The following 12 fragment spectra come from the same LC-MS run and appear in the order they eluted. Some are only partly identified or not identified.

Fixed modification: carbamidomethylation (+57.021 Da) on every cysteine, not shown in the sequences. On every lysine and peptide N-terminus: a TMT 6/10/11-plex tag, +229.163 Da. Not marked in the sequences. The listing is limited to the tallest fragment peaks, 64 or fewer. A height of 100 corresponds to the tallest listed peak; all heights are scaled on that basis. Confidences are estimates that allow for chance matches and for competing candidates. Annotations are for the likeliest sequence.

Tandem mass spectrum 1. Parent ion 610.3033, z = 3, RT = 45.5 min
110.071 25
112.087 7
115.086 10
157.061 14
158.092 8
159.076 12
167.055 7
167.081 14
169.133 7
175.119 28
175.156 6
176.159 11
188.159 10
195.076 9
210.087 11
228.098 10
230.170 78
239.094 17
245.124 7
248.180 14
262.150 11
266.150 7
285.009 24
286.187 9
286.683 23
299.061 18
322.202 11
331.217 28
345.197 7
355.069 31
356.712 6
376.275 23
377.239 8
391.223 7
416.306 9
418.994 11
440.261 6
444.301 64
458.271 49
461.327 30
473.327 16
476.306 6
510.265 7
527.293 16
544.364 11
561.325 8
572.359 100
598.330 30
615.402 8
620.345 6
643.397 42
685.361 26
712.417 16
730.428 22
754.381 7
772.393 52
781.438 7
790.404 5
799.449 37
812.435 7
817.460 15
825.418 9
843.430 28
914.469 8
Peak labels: y1 +R = 175.119 | y2 +S = 262.150 | y4 +PV = 458.271 | b1 +T = 331.217 | b2 +L = 444.301 | b3 +Q = 572.359 | b4 +A = 643.397 | b5 +S = 730.428 | b6 +S = 817.460 | y1-NH3 = 158.092 | y2-NH3 = 245.124 | y4-H2O = 440.261 | y5-H3PO4 = 527.293 | y6-H3PO4 = 598.330 | y7-H3PO4 = 685.361 | y8-H3PO4 = 772.393 | y9-H3PO4 = 843.430 | y10-H3PO4 = 914.469 | b5-H2O = 712.417 | b6-H2O = 799.449 | a2 = 416.306 | a3 = 544.364 | a4 = 615.402 | AS internal = 159.076 | R-NH3 immonium = 112.087 | tag ion = 230.170
Best match: TLQASSAASSAS(+79.97)PVSR (firm)
Mass error: -2.7 ppm; Explained intensity: 61%; Precursor neutral mass: 1827.888 Da

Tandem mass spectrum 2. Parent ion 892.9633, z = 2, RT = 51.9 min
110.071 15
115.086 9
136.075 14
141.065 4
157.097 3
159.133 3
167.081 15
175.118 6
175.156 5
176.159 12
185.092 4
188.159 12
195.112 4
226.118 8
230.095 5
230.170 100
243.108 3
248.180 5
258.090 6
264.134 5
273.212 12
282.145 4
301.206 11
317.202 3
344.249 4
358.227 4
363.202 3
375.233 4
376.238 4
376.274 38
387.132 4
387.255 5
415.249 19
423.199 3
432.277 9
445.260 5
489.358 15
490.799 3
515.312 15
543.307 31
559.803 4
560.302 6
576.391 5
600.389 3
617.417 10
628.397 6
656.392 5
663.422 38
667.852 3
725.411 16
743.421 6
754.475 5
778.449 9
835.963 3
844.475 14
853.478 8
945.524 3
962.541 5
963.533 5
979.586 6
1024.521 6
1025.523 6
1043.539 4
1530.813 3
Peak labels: y1 +K = 376.274 | y2 +L = 489.358 | y3 +S = 576.391 | y4 +S = 663.422 | y5 +N(+0.98) = 778.449 | b1 +A = 301.206 | b2 +N = 415.249 | b3 +Q = 543.307 | b4 +I = 656.392 | b5 +S = 743.421 | b5-H2O = 725.411 | b8-H3PO4 = 1024.521 | a1 = 273.212 | a2 = 387.255 | a3 = 515.312 | a4 = 628.397 | tag ion = 230.170 | b8-H3PO4 isotope = 1025.523
Best match: ANQISPS(+79.97)N(+0.98)SSLK (good)
Mass error: -0.1 ppm; Explained intensity: 56%; Precursor neutral mass: 1783.912 Da

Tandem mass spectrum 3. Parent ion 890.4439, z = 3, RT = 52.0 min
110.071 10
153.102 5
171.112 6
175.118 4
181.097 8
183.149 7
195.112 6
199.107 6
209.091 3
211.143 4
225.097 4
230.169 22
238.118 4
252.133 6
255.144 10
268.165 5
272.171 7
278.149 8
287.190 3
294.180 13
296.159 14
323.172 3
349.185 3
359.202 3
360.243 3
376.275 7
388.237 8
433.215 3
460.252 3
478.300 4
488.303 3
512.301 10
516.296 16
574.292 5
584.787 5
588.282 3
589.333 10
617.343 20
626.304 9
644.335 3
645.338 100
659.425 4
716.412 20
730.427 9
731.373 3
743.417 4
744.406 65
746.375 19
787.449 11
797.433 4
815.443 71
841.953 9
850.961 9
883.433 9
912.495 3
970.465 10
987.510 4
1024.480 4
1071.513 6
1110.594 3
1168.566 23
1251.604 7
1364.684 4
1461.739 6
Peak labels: y1 +R = 175.118 | y2 +P = 272.171 | y3 +S = 359.202 | y4 +T = 460.252 | y5 +N = 574.292 | y6^2 +A = 323.172 | y7 +T = 746.375 | y8 +H = 883.433 | y9 +S = 970.465 | y10 +T = 1071.513 | y11 +P = 1168.566 | y11^2 = 584.787 | b1 +G = 287.190 | b2 +T = 388.237 | b3 +Q = 516.296 | b4 +E = 645.338 | b5 +V = 744.406 | b6 +A = 815.443 | b7 +P = 912.495 | b9 +PT = 1110.594 | y2-NH3 = 255.144 | y8-H2O^2 = 433.215 | y12-H3PO4 = 1251.604 | y12-H3PO4^2 = 626.304 | y13-H3PO4 = 1364.684 | y14-H3PO4 = 1461.739 | y14-H3PO4^2 = 731.373 | b6-H2O = 797.433 | a2 = 360.243 | a3 = 488.303 | a4 = 617.343 | a5 = 716.412 | a6 = 787.449 | VA internal = 171.112 | PT-H2O internal = 181.097 | PL-CO internal = 183.149 | PP internal = 195.112 | PT internal = 199.107 | PL internal = 211.143 | SH internal = 225.097 | VAP internal = 268.165 | PPT-H2O internal = 278.149 | PPT internal = 296.159 | H immonium = 110.071 | tag ion = 230.169
Best match: GTQEVAPPTPLT(+79.97)PTSHTANTSPR (firm)
Mass error: +1.4 ppm; Explained intensity: 83%; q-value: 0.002; Precursor neutral mass: 2668.310 Da

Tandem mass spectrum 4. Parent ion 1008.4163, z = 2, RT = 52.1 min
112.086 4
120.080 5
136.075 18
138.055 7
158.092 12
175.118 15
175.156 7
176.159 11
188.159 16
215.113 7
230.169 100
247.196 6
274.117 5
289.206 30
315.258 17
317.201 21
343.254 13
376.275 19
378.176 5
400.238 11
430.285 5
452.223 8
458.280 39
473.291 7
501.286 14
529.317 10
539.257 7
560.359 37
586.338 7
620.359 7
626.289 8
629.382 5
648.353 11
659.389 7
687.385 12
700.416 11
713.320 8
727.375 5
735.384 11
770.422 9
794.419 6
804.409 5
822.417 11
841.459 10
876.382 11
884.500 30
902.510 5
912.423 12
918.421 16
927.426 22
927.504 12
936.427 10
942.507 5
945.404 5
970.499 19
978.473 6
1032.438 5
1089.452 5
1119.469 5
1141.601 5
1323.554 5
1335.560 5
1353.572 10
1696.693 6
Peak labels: y1 +R = 175.118 | y4 +GYG = 452.223 | y5 +S = 539.257 | y6 +S = 626.289 | y7 +S = 713.320 | y8 +Y = 876.382 | b1 +S = 317.201 | y1-NH3 = 158.092 | y2-NH3 = 215.113 | y3-NH3 = 378.176 | y9-H3PO4 = 945.404 | y10-H3PO4 = 1032.438 | y11-H3PO4 = 1119.469 | y13-H3PO4 = 1353.572 | b2-CH4SO = 400.238 | b3-CH4SO = 501.286 | b4-CH4SO = 648.353 | b5-CH4SO = 735.384 | b6-CH4SO = 822.417 | a1 = 289.206 | R-NH3 immonium = 112.086 | F immonium = 120.080 | Y immonium = 136.075 | tag ion = 230.169
Best match: SM(+15.99)TFSSSS(+79.97)YSSSGYGR (good) or SM(+15.99)TFSSS(+79.97)SYSSSGYGR (speculative)
Positional isomers that this scan does not fully resolve.
Mass error: -0.1 ppm; Explained intensity: 43%; Precursor neutral mass: 2014.818 Da

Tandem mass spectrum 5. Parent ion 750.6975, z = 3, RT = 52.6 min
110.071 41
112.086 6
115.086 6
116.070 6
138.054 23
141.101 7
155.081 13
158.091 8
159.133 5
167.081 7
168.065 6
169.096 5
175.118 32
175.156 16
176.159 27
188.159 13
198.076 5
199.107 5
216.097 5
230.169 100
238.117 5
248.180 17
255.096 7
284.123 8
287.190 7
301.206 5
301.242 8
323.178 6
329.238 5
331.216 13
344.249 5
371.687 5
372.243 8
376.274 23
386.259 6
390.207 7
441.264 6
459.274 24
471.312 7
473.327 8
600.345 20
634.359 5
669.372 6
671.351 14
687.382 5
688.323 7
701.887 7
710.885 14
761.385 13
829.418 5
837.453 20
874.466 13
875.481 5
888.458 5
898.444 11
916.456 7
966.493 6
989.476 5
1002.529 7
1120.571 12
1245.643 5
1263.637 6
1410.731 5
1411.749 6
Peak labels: y1 +R = 175.118 | y8 = 761.385 | y9 +L = 874.466 | y10 +Q = 1002.529 | y14 = 1410.731 | y1-NH3 = 158.091 | b5-H3PO4^2 = 371.687 | H immonium = 110.071 | R-NH3 immonium = 112.086 | tag ion = 230.169
Best match: S(+79.97)GDRN(+0.98)GLTHQLGGLSQGSR (tentative) or SGDRNGLT(+79.97)HQLGGLSQGSR via the M+1 peak (speculative)
Precursor neutral mass: 2249.071 Da

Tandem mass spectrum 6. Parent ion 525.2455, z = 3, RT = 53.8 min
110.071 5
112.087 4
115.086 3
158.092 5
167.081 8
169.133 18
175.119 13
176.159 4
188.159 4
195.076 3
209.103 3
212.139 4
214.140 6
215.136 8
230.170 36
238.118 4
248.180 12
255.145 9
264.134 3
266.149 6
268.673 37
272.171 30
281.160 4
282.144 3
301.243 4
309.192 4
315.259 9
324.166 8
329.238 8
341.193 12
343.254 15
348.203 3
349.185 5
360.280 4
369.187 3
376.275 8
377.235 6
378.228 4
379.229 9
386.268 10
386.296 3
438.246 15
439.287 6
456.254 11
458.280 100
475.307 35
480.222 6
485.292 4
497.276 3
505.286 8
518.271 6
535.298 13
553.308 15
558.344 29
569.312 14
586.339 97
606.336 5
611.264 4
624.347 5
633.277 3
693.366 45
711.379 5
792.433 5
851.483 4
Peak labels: y1 +R = 175.119 | y3 +SS = 349.185 | y4 +M = 480.222 | y5 +M = 611.264 | b1 +V = 329.238 | y1-NH3 = 158.092 | b3-H3PO4 = 485.292 | a1 = 301.243 | R-NH3 immonium = 112.087 | tag ion = 230.170
Best match: VSS(+79.97)PPNAMMSSR via the M+1 peak (tentative) or VS(+79.97)SPPNAMMSSR via the M+1 peak (speculative)
Positional isomers that this scan does not fully resolve.
Precursor neutral mass: 1572.715 Da (M+1 peak)

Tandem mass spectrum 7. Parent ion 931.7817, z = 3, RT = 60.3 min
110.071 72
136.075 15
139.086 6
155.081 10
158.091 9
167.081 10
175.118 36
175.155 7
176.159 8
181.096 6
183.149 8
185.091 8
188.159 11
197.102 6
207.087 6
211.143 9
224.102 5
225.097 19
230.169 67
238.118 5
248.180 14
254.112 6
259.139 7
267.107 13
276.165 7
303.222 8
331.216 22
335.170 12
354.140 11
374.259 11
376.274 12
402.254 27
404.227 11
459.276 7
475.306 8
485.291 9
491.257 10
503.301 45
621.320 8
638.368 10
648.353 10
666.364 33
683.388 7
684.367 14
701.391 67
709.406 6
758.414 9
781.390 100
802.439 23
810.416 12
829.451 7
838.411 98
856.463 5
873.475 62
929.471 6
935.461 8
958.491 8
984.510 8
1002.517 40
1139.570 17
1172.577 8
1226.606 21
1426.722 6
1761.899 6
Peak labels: y1 +R = 175.118 | y2 +T = 276.165 | y3 +Q = 404.227 | y4 +S = 491.257 | y6 +PL = 701.391 | y7 +T = 802.439 | y8 +A = 873.475 | y9 +E = 1002.517 | y10 +H = 1139.570 | y11 +S = 1226.606 | y13 +SL = 1426.722 | b1 +T = 331.216 | b2 +A = 402.254 | b3 +T = 503.301 | b4 +Y = 666.364 | b5 +N(+0.98) = 781.390 | b6 +G = 838.411 | b7 +P = 935.461 | y1-NH3 = 158.091 | y2-NH3 = 259.139 | y6-NH3 = 684.367 | y9-H2O = 984.510 | y18-H3PO4^2 = 929.471 | b3-H2O = 485.291 | b4-H2O = 648.353 | b10-H3PO4 = 1172.577 | a1 = 303.222 | a2 = 374.259 | a3 = 475.306 | a4 = 638.368 | a6 = 810.416 | GP internal = 155.081 | PS-H2O internal = 167.081 | PL-CO internal = 183.149 | PS internal = 185.091 | SH-CO internal = 197.102 | SH-H2O internal = 207.087 | PL internal = 211.143 | SH internal = 225.097 | HE internal = 267.107 | SHE internal = 354.140 | H immonium = 110.071 | Y immonium = 136.075 | tag ion = 230.169
Best match: TATYN(+0.98)GPPAS(+79.97)PSLSHEATPLSQTR (good)
Mass error: +0.4 ppm; Explained intensity: 87%; Precursor neutral mass: 2792.323 Da

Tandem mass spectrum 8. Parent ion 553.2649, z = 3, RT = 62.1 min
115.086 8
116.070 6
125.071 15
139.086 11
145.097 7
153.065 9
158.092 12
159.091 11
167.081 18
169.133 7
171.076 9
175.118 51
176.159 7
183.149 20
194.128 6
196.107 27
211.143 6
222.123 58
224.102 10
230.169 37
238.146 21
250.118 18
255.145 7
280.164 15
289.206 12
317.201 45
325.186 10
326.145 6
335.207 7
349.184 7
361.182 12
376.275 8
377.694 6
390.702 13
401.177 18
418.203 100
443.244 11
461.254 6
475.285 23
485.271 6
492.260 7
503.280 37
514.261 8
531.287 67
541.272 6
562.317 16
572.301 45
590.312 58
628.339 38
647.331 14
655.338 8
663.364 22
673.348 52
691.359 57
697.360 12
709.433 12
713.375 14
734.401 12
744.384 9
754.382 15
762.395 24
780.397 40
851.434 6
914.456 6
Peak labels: y1 +R = 175.118 | y3 +GE = 361.182 | y4 +G = 418.203 | y5 +L = 531.287 | y6 +P = 628.339 | b1 +S = 317.201 | b2 +W = 503.280 | b3 +S = 590.312 | b4 +T = 691.359 | b5 +A = 762.395 | y1-NH3 = 158.092 | y4-NH3 = 401.177 | y5-NH3 = 514.261 | y7-H3PO4 = 697.360 | y7-H3PO4^2 = 349.184 | b2-H2O = 485.271 | b3-H2O = 572.301 | b4-H2O = 673.348 | b5-H2O = 744.384 | a1 = 289.206 | a2 = 475.285 | a3 = 562.317 | a4 = 663.364 | a5 = 734.401 | PL-CO internal = 183.149 | PL internal = 211.143 | PLGG internal = 325.186 | W immonium = 159.091 | tag ion = 230.169
Best match: SWSTATS(+79.97)PLGGER (firm)
Mass error: +1.0 ppm; Explained intensity: 65%; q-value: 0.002; Precursor neutral mass: 1656.773 Da

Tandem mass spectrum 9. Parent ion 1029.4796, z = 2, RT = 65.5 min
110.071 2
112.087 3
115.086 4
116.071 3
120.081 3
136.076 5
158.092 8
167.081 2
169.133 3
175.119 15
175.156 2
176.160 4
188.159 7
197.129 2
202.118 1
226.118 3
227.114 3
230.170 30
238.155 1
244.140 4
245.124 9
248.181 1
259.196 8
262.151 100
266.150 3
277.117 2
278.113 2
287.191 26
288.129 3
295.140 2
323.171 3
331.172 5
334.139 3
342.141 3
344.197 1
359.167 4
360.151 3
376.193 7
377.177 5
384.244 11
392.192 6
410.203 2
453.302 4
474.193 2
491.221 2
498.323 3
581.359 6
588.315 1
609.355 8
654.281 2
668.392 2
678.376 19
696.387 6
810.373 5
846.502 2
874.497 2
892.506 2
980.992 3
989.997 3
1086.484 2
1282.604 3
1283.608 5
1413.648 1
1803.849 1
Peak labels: y1 +R = 175.119 | y2 +S = 262.151 | y3 +N(+0.98) = 377.177 | y4 +N = 491.221 | b1 +G = 287.191 | b2 +P = 384.244 | b4 +PQ = 609.355 | b5 +S = 696.387 | b7 +PV = 892.506 | y1-NH3 = 158.092 | y2-H2O = 244.140 | y2-NH3 = 245.124 | y3-H2O = 359.167 | y3-NH3 = 360.151 | y4-NH3 = 474.193 | b5-H2O = 678.376 | b7-H2O = 874.497 | a1 = 259.196 | a3 = 453.302 | a4 = 581.359 | a5 = 668.392 | PV-CO internal = 169.133 | PV internal = 197.129 | PQ internal = 226.118 | FE internal = 277.117 | PPQ internal = 323.171 | FEG internal = 334.139 | PVF internal = 344.197 | PPQS internal = 410.203 | R-NH3 immonium = 112.087 | F immonium = 120.081 | Y immonium = 136.076 | tag ion = 230.170
Best match: GPPQSPVFEGVY(+79.97)NN(+0.98)SR (good)
Mass error: -0.6 ppm; Explained intensity: 77%; Precursor neutral mass: 2056.945 Da

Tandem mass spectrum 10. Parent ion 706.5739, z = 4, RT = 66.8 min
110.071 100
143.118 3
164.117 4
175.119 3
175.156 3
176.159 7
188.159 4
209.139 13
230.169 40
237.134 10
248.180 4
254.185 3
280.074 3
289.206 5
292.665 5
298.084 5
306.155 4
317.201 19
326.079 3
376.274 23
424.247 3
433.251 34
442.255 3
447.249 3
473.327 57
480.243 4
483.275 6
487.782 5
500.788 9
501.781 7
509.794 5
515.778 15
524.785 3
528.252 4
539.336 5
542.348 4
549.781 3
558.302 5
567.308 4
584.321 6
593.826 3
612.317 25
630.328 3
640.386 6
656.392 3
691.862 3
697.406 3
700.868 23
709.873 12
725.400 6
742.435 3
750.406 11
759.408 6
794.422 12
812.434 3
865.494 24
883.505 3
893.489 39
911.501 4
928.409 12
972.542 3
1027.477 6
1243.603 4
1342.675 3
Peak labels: y1 +K = 376.274 | y2 +P = 473.327 | y7^2 = 549.781 | b1 +S = 317.201 | y3-H3PO4 = 542.348 | y4-H3PO4 = 656.392 | y7-H3PO4^2 = 500.788 | y8-H3PO4^2 = 558.302 | y11-H3PO4^2 = 700.868 | y12-H3PO4^2 = 750.406 | b3-H3PO4 = 483.275 | b4-H3PO4 = 612.317 | b5-H3PO4 = 725.400 | a1 = 289.206 | VH-CO internal = 209.139 | VH internal = 237.134 | H immonium = 110.071 | tag ion = 230.169
Best match: SPS(+79.97)EIS(+79.97)VHVGIDDTSRNS(+79.97)PK (fair)
Precursor neutral mass: 2822.266 Da

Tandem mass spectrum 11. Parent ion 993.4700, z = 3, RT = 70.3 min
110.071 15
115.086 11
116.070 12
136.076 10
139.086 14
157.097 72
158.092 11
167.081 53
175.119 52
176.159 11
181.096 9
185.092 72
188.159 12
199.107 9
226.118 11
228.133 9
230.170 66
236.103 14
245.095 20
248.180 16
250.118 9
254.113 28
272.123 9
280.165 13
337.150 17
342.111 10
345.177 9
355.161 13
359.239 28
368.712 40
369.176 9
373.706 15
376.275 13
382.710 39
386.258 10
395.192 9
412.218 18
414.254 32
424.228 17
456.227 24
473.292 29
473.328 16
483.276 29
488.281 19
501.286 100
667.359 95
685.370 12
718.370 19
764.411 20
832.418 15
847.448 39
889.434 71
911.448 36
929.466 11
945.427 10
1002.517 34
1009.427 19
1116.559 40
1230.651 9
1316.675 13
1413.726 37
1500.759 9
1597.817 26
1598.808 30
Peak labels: y1 +R = 175.119 | y3 +AI = 359.239 | y4 +E = 488.281 | y6 +TE = 718.370 | y7 +N = 832.418 | y8 +G = 889.434 | y9 +L = 1002.517 | y10 +N = 1116.559 | y12 +SL = 1316.675 | y13 +P = 1413.726 | y14 +S = 1500.759 | y15 +P = 1597.817 | b2 +PS = 414.254 | b3 +S = 501.286 | b7 = 1009.427 | y1-NH3 = 158.092 | b3-H2O = 483.276 | b5-H3PO4 = 667.359 | b6-H3PO4 = 764.411 | b7-H3PO4 = 911.448 | b7-CH4SO = 945.427 | a2 = 386.258 | a3 = 473.292 | SP-CO internal = 157.097 | SP-H2O internal = 167.081 | TP-H2O internal = 181.096 | SP internal = 185.092 | TP internal = 199.107 | LN internal = 228.133 | PM(+15.99) internal = 245.095 | SSP-H2O internal = 254.113 | SSP internal = 272.123 | PSPS internal = 369.176 | PSLN internal = 412.218 | tag ion = 230.170 | y15 isotope = 1598.808
Best match: PSSPS(+79.97)PM(+15.99)PSSTPSPSLNLGNTEEAIR (good)
Mass error: -2.1 ppm; Explained intensity: 72%; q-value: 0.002; Precursor neutral mass: 2977.388 Da

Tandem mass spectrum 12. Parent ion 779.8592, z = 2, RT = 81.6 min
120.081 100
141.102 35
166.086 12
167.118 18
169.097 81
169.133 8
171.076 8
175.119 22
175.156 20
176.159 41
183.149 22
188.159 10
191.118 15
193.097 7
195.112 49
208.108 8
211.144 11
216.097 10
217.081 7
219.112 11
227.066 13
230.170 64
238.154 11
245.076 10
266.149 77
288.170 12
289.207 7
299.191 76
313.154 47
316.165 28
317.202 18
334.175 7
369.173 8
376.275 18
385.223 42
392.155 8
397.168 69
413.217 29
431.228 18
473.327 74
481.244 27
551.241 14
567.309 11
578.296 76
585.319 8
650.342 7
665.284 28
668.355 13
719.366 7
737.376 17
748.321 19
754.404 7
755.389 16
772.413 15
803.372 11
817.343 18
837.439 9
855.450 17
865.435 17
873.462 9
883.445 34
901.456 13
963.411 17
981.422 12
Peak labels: y1 +F = 166.086 | y2 +F = 313.154 | y4 +PA = 481.244 | y5 +P = 578.296 | b1 +S(+79.97) = 397.168 | b3 +PG = 551.241 | b4 +N = 665.284 | b7 +TSQ = 981.422 | b4-H3PO4 = 567.309 | b5-H3PO4 = 668.355 | b5-H2O = 748.321 | b6-H3PO4 = 755.389 | b7-H3PO4 = 883.445 | b7-H2O = 963.411 | a1 = 369.173 | PPA internal = 266.149 | PAF internal = 316.165 | PPAF internal = 413.217 | F immonium = 120.081 | tag ion = 230.170
Best match: S(+79.97)PGNTSQPPAFF (firm)
Mass error: -1.9 ppm; Explained intensity: 45%; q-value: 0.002; Precursor neutral mass: 1557.704 Da

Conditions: The sample was prepared from Homo sapiens. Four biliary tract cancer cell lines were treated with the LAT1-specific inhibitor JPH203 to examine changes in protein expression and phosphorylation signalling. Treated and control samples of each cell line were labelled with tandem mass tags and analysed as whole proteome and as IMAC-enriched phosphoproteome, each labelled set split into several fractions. Sample conditions: strain: KKU-100; material: biliary tract cancer cells; extract: IMAC phosphopeptide enrichment. Proteolysis was carried out with trypsin. The mass spectrometer used for acquisition was Q Exactive.